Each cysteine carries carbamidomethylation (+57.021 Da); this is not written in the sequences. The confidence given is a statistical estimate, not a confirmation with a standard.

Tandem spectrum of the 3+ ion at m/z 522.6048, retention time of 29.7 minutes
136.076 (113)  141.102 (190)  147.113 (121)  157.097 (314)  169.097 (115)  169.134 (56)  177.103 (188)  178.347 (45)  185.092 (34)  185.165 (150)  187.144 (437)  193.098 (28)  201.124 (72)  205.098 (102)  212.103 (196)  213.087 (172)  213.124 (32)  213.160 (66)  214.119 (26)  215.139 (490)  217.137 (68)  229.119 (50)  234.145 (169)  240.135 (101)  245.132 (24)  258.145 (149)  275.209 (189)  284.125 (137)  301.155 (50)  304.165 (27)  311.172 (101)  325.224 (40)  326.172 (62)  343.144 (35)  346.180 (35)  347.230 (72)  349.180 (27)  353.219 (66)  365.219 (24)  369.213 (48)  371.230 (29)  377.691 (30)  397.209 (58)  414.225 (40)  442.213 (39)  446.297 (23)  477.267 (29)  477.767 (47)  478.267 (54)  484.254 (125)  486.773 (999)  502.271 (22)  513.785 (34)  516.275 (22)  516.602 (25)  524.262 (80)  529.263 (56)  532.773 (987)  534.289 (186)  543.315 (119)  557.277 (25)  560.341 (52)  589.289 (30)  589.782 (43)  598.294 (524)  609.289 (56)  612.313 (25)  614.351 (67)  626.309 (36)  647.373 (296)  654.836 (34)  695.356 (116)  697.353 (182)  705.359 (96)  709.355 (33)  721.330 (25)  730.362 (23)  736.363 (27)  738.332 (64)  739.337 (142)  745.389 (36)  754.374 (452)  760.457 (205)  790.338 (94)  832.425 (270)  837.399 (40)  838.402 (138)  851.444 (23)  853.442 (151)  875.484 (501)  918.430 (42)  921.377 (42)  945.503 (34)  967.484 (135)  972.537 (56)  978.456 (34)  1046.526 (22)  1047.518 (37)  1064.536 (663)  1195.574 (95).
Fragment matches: 147.11 = y(1)+ +K; 275.21 = y(2)+ +K; 477.27 = y(4)+ +SD; 534.29 = y(5)+ +G; 697.35 = y(6)+ +Y; 349.18 = y(6)++; 754.37 = y(7)+ +G; 377.69 = y(7)++; 853.44 = y(8)+ +V; 967.48 = y(9)+ +N; 1064.54 = y(10)+ +P; 532.77 = y(10)++; 1195.57 = y(11)+ +M; 598.29 = y(11)++; 654.84 = y(12)++ +L; 705.36 = y(13)++ +T; 157.10 = b(2)+ +GV; 258.15 = b(3)+ +T; 371.23 = b(4)+ +L; 502.27 = b(5)+ +M; 516.28 = y(5)-H2O+; 736.36 = y(7)-H2O+; 1046.53 = y(10)-H2O+; 1047.52 = y(10)-NH3+; 524.26 = y(10)-NH3++; 589.29 = y(11)-H2O++; 589.78 = y(11)-NH3++; 240.14 = b(3)-H2O+; 353.22 = b(4)-H2O+; 695.36 = b(7)-H2O+; 851.44 = b(9)-H2O+; 516.60 = precursor-H2O+++; 187.14 = internal TL-CO; 201.12 = internal VT; 212.10 = internal PN; 214.12 = internal NV; 215.14 = internal TL; 217.14 = internal LM-CO; 245.13 = internal LM; 311.17 = internal PNV; 343.14 = internal MPN; 346.18 = internal TLM; 442.21 = internal MPNV; 136.08 = Imm-Y
Putative peptide: GVTLMPNVGYGSDKK - 0.99
Modifications: none | Chemical formula: C68H112N18O22S | Mass error: +0.4 ppm | Matched intensity: 54% | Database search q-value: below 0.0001 | Stretches of unproven order: G1-V2, S12-D13
Looks chimeric with: APDLSNVISK, charge 2, m/z 522.29; its peaks: 169.10 = b(2)+; 234.15 = y(2)+; 284.13 = b(3)+; 347.23 = y(3)+; 397.21 = b(4)+; 446.30 = y(4)+; 560.34 = y(5)+; 647.37 = y(6)+; 760.46 = y(7)+; 875.48 = y(8)+; 972.54 = y(9)+

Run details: The sample analysed here came from Arabidopsis thaliana. Experimental condition: material: whole seedlings; time: 11 days old. Digestion of the proteins employed trypsin. How were the spectra acquired? On Orbitrap Fusion Lumos, using HCD.